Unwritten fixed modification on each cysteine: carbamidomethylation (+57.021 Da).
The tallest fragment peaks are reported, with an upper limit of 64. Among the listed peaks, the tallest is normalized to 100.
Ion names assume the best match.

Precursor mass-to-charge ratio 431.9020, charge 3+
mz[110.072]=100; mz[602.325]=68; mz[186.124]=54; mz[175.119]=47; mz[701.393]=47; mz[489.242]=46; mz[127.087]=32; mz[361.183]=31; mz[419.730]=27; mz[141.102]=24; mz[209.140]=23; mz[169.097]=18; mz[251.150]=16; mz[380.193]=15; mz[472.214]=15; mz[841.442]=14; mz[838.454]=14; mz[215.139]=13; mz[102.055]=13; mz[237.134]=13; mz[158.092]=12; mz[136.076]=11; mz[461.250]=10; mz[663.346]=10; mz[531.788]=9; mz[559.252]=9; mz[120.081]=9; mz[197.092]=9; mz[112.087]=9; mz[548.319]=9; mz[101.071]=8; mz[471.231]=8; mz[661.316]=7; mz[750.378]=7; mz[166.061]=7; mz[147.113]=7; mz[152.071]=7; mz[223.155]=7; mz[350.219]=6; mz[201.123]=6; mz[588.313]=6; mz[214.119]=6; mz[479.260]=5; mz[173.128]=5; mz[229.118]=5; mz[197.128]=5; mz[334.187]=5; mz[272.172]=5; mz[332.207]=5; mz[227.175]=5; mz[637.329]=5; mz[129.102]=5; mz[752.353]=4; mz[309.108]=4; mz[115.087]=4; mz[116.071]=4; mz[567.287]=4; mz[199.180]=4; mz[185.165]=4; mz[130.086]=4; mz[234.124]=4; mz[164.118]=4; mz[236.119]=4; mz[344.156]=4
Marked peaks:
mz,ion
175.119,y1
361.183,y3
489.242,y4
602.325,y5
701.393,y6
838.454,y7
419.730,y7 2+
214.119,b2
158.092,y1-NH3
344.156,y3-NH3
471.231,y4-H2O
472.214,y4-NH3
236.119,y4-H2O 2+
531.788,y9-H2O 2+
197.092,b2-NH3
186.124,a2
201.123,internal-VE-CO
209.140,internal-HV-CO
223.155,internal-IH-CO
229.118,internal-VE
237.134,internal-HV
251.150,internal-IH
350.219,internal-IHV
380.193,internal-EIH
479.260,internal-VEIH
101.071,Imm-Q
102.055,Imm-E
110.072,Imm-H
112.087,Imm-R-NH3
First choice: NVEIHVLQGER, probability 0.99
Explained intensity: 69% | Bond coverage: 7 of 10 | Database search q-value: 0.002 | Observed mass: 1292.684 Da | Termini: one end was not made by the enzyme

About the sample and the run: The origin of the sample is Synechococcus elongatus PCC 7942 = FACHB-805. Conditions of this sample: strain: PCC 7942; material: isolated thylakoid membranes; genotype: wild type; medium: BG11; treatment: growth light (40 µmol photons m-2 s-1); time: 14 days. Enzyme used for proteolysis: trypsin. Data were collected on Q Exactive.